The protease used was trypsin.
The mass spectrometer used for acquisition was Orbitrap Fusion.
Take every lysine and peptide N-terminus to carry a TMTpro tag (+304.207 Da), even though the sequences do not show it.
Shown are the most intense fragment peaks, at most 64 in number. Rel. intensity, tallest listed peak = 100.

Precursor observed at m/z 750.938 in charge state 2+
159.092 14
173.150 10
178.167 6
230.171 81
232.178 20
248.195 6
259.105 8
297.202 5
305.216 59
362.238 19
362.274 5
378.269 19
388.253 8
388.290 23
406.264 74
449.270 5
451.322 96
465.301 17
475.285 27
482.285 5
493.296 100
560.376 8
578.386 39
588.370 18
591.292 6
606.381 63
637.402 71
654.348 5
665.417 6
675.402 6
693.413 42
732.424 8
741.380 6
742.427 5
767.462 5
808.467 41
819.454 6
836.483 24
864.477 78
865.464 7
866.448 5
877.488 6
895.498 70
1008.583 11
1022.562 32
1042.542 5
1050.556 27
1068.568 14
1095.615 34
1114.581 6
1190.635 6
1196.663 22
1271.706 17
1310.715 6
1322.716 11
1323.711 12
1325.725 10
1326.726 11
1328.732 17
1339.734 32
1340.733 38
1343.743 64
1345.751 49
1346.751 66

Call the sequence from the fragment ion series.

At charge 2+, a precursor m/z of 750.938 gives a neutral mass of 1499.861 Da.

Start at 19.018 (water plus a proton) and follow the y series from the C-terminus:
y1 451.322: +432.304 = K(+304.21)
y2 637.402: +186.080 = W
y4 808.467: +171.065 = possibly G + N
y5 895.498: +87.031 = S
y6 1008.583: +113.085 = L/I
y7 1095.615: +87.032 = S
Between the last y ion and the whole peptide (MH+): 405.25 = T with the terminal +304.21

b series, read from the N-terminus, starting from a proton (1.007):
b1 406.264: +405.257 = T with the terminal +304.21
b2 493.296: +87.032 = S
b3 606.381: +113.085 = L/I
b4 693.413: +87.032 = S
b6 864.477: +171.064 = possibly G + N
b7 1050.556: +186.079 = W
Last b ion to whole peptide (MH+, less water): 432.30 = K(+304.21)

So far the sequence reads TSLS<gap 171.064>WK, with masses in place of the unread parts. I and L are not distinguished.

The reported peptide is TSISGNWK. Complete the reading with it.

171.064 = GN (calculated 171.064)
The peptide's calculated mass is 1499.859 Da.

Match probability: 0.99
Fragment assignments: 159.092 is imm(W) | 259.105 is int. SGN | 305.216 is cleaved tag | 378.269 is a1 | 406.264 is b1 | 451.322 is y1 | 465.301 is a2 | 475.285 is b2-H2O | 493.296 is b2 | 578.386 is a3 | 588.370 is b3-H2O | 606.381 is b3 | 637.402 is y2 | 665.417 is a4 | 675.402 is b4-H2O | 693.413 is b4 | 732.424 is b5-H2O | 742.427 is precursor-NH3++ | 808.467 is y4 | 836.483 is a6 | 864.477 is b6 | 877.488 is y5-H2O | 895.498 is y5 | 1008.583 is y6 | 1022.562 is a7 | 1050.556 is b7 | 1095.615 is y7